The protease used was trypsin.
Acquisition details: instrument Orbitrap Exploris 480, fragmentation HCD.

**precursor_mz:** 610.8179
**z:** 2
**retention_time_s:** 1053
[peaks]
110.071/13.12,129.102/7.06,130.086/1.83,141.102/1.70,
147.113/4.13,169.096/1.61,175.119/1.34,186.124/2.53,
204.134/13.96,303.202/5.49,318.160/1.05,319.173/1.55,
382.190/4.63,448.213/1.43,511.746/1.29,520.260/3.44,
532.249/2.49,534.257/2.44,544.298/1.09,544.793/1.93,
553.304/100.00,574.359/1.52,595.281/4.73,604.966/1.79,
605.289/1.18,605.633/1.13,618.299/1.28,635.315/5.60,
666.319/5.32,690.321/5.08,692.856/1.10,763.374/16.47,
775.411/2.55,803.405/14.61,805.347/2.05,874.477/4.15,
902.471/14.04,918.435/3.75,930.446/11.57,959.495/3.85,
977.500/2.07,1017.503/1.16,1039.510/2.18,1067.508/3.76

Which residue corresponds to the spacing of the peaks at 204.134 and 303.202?
Difference 99.068, in line with valine (V) (residue mass 99.068).

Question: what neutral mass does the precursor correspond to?
1219.621 Da. Working: subtract the proton mass 1.00728 from the m/z, then multiply by 2.

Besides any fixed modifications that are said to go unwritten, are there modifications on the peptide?
Negative.

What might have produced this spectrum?
DPRYDSALVGK
ID confidence: 99%

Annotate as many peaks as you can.
129.102 y1-H2O, 130.086 y1-NH3, 147.113 y1, 186.124 y2-H2O, 204.134 y2, 303.202 y3, 532.249 b4, 544.298 y10-H2O++, 544.793 y10-NH3++, 553.304 y10++, 574.359 y6, 690.321 internal PRYDSA, 805.347 b7, 918.435 b8, 1017.503 b9
Looks chimeric with: TQIRDVCNHPAFEGSR (3+, m/z 610.63): 175.119 y1, 319.173 y3, 448.213 y4, 595.281 y5, 666.319 y6, 763.374 y7, 930.446 b8, 1067.508 b9